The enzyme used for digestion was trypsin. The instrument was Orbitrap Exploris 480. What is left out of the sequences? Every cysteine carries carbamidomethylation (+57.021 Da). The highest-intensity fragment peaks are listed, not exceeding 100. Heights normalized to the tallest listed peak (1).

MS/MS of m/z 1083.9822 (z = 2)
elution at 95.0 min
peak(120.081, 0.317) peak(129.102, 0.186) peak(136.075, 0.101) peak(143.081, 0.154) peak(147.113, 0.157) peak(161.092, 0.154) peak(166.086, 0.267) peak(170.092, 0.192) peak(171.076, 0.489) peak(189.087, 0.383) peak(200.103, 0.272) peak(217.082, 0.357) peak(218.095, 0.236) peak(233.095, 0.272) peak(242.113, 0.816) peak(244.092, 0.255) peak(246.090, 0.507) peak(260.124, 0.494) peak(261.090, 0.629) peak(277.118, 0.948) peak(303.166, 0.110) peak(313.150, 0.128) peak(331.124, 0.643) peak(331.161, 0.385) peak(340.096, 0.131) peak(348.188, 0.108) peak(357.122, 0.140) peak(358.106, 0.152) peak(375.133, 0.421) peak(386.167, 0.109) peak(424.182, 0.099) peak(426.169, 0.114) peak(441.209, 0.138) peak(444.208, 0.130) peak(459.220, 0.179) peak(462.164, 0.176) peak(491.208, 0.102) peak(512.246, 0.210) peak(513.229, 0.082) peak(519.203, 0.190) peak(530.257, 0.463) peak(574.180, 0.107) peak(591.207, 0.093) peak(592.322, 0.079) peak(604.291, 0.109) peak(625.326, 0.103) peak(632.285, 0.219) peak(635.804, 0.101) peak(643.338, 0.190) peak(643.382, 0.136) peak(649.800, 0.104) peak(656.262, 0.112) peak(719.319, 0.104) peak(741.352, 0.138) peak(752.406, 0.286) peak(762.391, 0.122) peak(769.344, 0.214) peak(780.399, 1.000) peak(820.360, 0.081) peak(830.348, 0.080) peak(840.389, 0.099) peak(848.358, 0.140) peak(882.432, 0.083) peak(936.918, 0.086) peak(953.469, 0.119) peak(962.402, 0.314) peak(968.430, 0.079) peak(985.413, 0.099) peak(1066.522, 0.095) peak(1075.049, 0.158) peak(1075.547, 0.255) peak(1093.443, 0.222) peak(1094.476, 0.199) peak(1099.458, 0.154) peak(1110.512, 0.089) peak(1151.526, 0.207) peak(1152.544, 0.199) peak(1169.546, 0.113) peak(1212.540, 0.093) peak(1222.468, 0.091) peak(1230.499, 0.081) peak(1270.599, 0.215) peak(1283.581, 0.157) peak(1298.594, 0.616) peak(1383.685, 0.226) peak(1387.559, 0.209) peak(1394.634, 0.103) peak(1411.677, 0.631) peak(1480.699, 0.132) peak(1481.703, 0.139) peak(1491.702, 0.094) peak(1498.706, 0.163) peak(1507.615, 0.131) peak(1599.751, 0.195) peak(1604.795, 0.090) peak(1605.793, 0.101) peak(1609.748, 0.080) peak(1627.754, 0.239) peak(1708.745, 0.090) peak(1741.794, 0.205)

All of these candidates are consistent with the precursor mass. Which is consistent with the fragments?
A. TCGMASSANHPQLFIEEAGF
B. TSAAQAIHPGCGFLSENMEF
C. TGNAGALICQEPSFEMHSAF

Selected: B, TSAAQAIHPGCGFLSENMEF.

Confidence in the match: 0.99
Identified fragments:
166.086  y1 +F
426.169  y3 +ME
1387.559  y12
1708.745  y15 +AIH
189.087  b2 +TS
260.124  b3 +A
331.161  b4 +A
459.220  b5 +Q
530.257  b6 +A
643.338  b7 +I
780.399  b8 +H
1151.526  b12
1298.594  b13 +F
649.800  b13++
1411.677  b14 +L
1498.706  b15 +S
1627.754  b16 +E
1741.794  b17 +N
936.918  b18++ +M
277.118  y2-H2O
171.076  b2-H2O
242.113  b3-H2O
313.150  b4-H2O
441.209  b5-H2O
512.246  b6-H2O
513.229  b6-NH3
625.326  b7-H2O
762.391  b8-H2O
1480.699  b15-H2O
741.352  b15-NH3++
1609.748  b16-H2O
161.092  a2
303.166  a4
752.406  a8
1270.599  a13
1383.685  a14
1599.751  a16
143.081  int(AA)
200.103  int(AQ)
217.082  int(SE)
218.095  int(NM-CO)
233.095  int(ME-CO)
244.092  int(EN)
246.090  int(NM)
261.090  int(ME)
331.124  int(SEN)
357.122  int(ENM-H2O)
375.133  int(ENM)
444.208  int(LSEN)
462.164  int(SENM)
519.203  int(PGCGF)
632.285  int(PGCGFL)
120.081  imm F
1481.703  b15-H2O M+1